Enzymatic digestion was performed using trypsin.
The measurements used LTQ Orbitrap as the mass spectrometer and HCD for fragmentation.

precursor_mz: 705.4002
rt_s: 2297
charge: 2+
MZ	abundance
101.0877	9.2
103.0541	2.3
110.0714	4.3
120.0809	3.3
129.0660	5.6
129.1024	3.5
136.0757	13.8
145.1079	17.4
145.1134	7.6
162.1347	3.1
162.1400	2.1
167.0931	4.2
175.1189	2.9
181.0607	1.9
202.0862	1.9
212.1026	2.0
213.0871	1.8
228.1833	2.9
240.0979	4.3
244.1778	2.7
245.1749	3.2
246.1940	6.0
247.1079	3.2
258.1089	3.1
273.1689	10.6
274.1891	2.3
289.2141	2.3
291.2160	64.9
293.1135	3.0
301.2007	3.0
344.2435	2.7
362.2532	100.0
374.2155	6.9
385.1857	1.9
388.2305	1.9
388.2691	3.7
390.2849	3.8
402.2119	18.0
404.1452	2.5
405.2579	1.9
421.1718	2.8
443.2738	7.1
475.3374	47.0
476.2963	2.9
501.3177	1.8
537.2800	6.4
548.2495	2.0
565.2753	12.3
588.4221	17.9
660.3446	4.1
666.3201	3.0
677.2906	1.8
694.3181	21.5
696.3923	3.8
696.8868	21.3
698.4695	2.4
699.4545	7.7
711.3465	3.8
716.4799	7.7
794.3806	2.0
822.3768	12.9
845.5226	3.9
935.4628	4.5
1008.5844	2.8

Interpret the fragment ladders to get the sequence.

With m/z 705.4002 and charge 2+, the precursor has a neutral mass of 1408.786 Da.

y ions in order from the C-terminus, measured from water plus a proton (19.018):
y1 291.2160: +272.1982 = K(+144.10)
y2 362.2532: +71.0372 = A
y3 475.3374: +113.0842 = L/I
y4 588.4221: +113.0847 = L/I
y5 716.4799: +128.0578 = Q
y6 845.5226: +129.0427 = E
y7 1008.5844: +163.0618 = Y
Delta (MH+ - last y): 401.21 = a mass that would fit A + W, or E + Q, after taking off the terminal +144.10

The b-ion series, read from the N-terminus, with a start of 1.007 (one proton):
b1 273.1689: +272.1616 = Q with the terminal +144.10
b2 402.2119: +129.0430 = E
b3 565.2753: +163.0634 = Y
b4 694.3181: +129.0428 = E
b5 822.3768: +128.0587 = Q
b6 935.4628: +113.0860 = L/I
Final b -> MH+ less water: 456.32 = a gap, not read here

Result: (itraq4)-QEYEQLIAK(itraq4), 1408.781 Da (calculated). The mass differences alone cannot distinguish L from I.

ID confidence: very strong, 99%
Peaks accounted for: 291.2160 [y1], 362.2532 [y2], 475.3374 [y3], 588.4221 [y4], 716.4799 [y5], 845.5226 [y6], 1008.5844 [y7], 273.1689 [b1], 402.2119 [b2], 565.2753 [b3], 694.3181 [b4], 822.3768 [b5], 935.4628 [b6], 274.1891 [y1-NH3], 344.2435 [y2-H2O], 699.4545 [y5-NH3], 385.1857 [b2-NH3], 548.2495 [b3-NH3], 677.2906 [b4-NH3], 245.1749 [a1], 374.2155 [a2], 537.2800 [a3], 666.3201 [a4], 794.3806 [a5], 696.3923 [prec-H2O^2], 696.8868 [prec-NH3^2], 240.0979 [int EQ-H2O], 258.1089 [int EQ], 293.1135 [int EY], 421.1718 [int YEQ], 136.0757 [imm(Y)]